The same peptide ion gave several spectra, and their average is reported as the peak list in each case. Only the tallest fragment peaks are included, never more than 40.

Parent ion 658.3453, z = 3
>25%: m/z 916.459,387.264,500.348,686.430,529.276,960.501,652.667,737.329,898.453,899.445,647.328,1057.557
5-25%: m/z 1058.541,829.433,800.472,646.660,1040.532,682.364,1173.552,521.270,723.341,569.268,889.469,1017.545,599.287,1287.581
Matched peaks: 387.26: y3 +IVR, 500.35: y4 +I, 686.43: y5 +W, 800.47: y6 +N, 960.50: y7 +C[+57.0215], 1057.56: y8 +P, 529.28: y8++, 569.27: b5, 682.36: b6 +I, 829.43: b7 +F, 916.46: b8 +S, 1173.55: b10 +PC[+57.0215], 1287.58: b11 +N, 737.33: b12++ +W, 1040.53: y8-NH3, 898.45: b8-H2O, 899.45: b8-NH3, 652.67: precursor-NH3+++
Match: FGINHIFSPC[+57.0215]NWIIVR
Certainty: 0.99
PTMs: carbamidomethylation on C10 | Chemical formula: C93H137N25O21S | Calculated monoisotopic mass: 1972.0142 Da | Share of listed intensity explained: 82% | Order not shown by the fragments: F1-H5, I14-R16

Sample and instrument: In terms of species, the sample is from Zea mays. Fragmented by CID.